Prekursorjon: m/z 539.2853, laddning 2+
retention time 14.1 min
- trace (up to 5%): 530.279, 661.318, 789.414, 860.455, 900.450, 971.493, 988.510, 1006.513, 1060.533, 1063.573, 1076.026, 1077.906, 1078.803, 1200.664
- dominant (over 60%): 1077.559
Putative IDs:
- MERIMKAQA [90%]
Chemical formula: C44H80N14O13S2
Intensity explained: 85%
Cleavages seen: 5 of 8
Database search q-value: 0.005
Order not shown by the fragments: M1-I4
Explained peaks: {"b4": 530.279, "b5": 661.318, "b6": 789.414, "b7": 860.455, "b8-NH3": 971.493, "b8": 988.510, "precursor": 1077.559}

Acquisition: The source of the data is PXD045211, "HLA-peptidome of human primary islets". Taxon: Homo sapiens. No protease digestion was performed before the peptides were measured. The mass spectrometer used for acquisition was timsTOF SCP.